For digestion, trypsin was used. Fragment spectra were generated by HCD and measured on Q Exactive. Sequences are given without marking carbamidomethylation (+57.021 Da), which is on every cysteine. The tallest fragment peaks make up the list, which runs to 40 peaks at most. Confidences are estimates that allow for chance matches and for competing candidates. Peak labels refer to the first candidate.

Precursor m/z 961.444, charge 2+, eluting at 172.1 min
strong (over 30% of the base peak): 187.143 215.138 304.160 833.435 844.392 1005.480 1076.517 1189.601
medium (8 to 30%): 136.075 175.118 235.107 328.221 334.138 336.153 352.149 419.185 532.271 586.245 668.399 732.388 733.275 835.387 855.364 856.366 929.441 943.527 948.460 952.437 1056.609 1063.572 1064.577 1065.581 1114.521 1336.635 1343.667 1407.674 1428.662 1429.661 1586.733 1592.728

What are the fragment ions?
136.075 = Y immonium, 175.118 = y1, 235.107 = int YA, 304.160 = y2, 334.138 = b3-H2O, 336.153 = int TYA, 352.149 = b3, 419.185 = y3, 532.271 = y4, 586.245 = b5, 732.388 = y6, 833.435 = y7, 929.441 = p-CH4SO++, 948.460 = y8, 952.437 = p-H2O++, 1005.480 = y9, 1076.517 = y10, 1189.601 = y11, 1336.635 = y12, 1343.667 = y13-CH4SO, 1407.674 = y13

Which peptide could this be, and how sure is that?
YSTYAM(+15.99)LAGDTSILDER
Estimated confidence: 99%

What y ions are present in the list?
y1, y2, y3, y4, y6, y7, y8, y9, y10, y11, y12 and y13.